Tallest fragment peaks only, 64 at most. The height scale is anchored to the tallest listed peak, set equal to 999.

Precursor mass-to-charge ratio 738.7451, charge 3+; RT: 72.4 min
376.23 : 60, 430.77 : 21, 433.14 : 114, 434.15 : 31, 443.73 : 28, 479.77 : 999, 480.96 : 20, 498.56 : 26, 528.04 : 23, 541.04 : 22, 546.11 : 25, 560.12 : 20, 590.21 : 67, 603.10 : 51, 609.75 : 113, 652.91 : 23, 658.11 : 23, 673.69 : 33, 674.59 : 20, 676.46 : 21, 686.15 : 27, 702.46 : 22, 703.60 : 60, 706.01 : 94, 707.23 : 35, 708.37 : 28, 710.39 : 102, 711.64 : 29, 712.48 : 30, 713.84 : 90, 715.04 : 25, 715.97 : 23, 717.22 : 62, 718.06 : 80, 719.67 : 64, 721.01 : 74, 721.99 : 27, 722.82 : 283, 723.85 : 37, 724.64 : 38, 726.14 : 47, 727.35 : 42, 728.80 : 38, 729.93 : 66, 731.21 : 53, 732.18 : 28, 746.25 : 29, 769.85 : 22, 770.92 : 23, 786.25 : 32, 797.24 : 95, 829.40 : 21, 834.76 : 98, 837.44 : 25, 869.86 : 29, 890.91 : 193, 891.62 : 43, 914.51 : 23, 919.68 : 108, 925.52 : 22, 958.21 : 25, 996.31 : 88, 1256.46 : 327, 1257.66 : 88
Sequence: [+229.1629]-RFNVPDPYPGSTLVGLPR, high
Chemical formula: C99[13C]4H161N26[15N]O27
Precursor error: -1.1 ppm
Explained intensity: 36%
Cleavages seen: 3 of 17
Protein: G patch domain-containing protein 1 (Gpatch1, Q9DBM1)
Position in protein: 622-639
Measured neutral mass: 2213.213 Da
Order taken from the database: R1-D6, P7-Y8, P9-L13, V14-R18
Peak assignments:
376.23 : 60 ?, 430.77 : 21 ?, 433.14 : 114 ?, 434.15 : 31 ?, 443.73 : 28 ?, 479.77 : 999 b6++, 480.96 : 20 ?, 498.56 : 26 ?, 528.04 : 23 ?, 541.04 : 22 ?, 546.11 : 25 ?, 560.12 : 20 ?, 590.21 : 67 ?, 603.10 : 51 ?, 609.75 : 113 b8++, 652.91 : 23 ?, 658.11 : 23 ?, 673.69 : 33 ?, 674.59 : 20 ?, 676.46 : 21 ?, 686.15 : 27 ?, 702.46 : 22 ?, 703.60 : 60 ?, 706.01 : 94 ?, 707.23 : 35 ?, 708.37 : 28 ?, 710.39 : 102 ?, 711.64 : 29 ?, 712.48 : 30 ?, 713.84 : 90 ?, 715.04 : 25 ?, 715.97 : 23 ?, 717.22 : 62 ?, 718.06 : 80 ?, 719.67 : 64 ?, 721.01 : 74 ?, 721.99 : 27 ?, 722.82 : 283 ?, 723.85 : 37 ?, 724.64 : 38 ?, 726.14 : 47 ?, 727.35 : 42 ?, 728.80 : 38 ?, 729.93 : 66 ?, 731.21 : 53 ?, 732.18 : 28 ?, 746.25 : 29 ?, 769.85 : 22 ?, 770.92 : 23 ?, 786.25 : 32 ?, 797.24 : 95 ?, 829.40 : 21 ?, 834.76 : 98 ?, 837.44 : 25 b13++, 869.86 : 29 ?, 890.91 : 193 ?, 891.62 : 43 ?, 914.51 : 23 ?, 919.68 : 108 ?, 925.52 : 22 ?, 958.21 : 25 ?, 996.31 : 88 y10, 1256.46 : 327 y12, 1257.66 : 88 y12 isotope

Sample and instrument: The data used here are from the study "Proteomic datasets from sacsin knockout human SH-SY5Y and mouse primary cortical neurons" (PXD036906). Source species: Mus musculus. For digestion, trypsin was used. Fragmentation mode: CID. Fragment m/z values are accurate only to about 0.5.